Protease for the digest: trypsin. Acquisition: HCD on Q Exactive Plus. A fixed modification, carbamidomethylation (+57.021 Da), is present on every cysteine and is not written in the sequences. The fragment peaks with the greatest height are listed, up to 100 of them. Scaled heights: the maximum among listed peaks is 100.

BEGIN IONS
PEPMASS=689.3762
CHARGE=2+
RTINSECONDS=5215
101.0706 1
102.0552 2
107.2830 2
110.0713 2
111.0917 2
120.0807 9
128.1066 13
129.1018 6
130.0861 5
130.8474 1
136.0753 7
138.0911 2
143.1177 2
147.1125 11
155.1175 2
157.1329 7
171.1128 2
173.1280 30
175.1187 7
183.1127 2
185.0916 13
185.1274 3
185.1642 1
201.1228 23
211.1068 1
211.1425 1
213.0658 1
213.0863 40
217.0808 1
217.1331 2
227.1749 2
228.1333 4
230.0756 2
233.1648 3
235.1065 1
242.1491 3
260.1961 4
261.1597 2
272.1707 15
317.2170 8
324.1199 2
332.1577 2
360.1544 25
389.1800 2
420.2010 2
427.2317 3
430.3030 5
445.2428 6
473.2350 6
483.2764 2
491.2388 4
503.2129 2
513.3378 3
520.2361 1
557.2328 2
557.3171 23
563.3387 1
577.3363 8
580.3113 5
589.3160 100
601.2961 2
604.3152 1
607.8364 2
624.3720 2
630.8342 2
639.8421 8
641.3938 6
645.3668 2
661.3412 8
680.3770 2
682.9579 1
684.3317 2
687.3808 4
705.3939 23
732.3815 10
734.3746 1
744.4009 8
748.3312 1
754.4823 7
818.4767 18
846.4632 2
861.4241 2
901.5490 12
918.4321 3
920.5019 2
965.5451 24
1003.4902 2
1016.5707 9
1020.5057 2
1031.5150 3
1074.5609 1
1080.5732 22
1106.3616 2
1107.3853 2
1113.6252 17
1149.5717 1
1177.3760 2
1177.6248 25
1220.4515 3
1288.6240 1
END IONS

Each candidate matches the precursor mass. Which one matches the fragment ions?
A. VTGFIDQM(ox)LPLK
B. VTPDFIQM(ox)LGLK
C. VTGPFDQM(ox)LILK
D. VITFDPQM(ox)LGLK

It is B, VTPDFIQM(ox)LGLK. The matched b and y ions number 6 for A, 14 for B, 6 for C and 7 for D.

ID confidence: 99%
Identified fragments: 101.0706: immonium Q, 120.0807: immonium F, 129.1018: y1-18, 130.0861: y1-17, 143.1177: int(LG-28), 147.1125: y1, 171.1128: int(LG), 173.1280: a2, 183.1127: b2-18, 185.0916: int(PD-28), 201.1228: b2, 213.0863: int(PD), 233.1648: int(FI-28), 242.1491: int(IQ), 260.1961: y2, 261.1597: int(FI), 317.2170: y3, 360.1544: int(PDF), 430.3030: y4, 473.2350: int(PDFI), 483.2764: y8(2+), 513.3378: y5-64, 557.3171: y10-64(2+), 577.3363: y5, 580.3113: y10-18(2+), 589.3160: y10(2+), 601.2961: int(PDFIQ), 607.8364: y11-64(2+), 630.8342: y11-18(2+), 639.8421: y11(2+), 641.3938: y6-64, 705.3939: y6, 748.3312: int(PDFIQM(ox)), 754.4823: y7-64, 818.4767: y7, 901.5490: y8-64, 965.5451: y8, 1016.5707: y9-64, 1080.5732: y9, 1113.6252: y10-64, 1177.6248: y10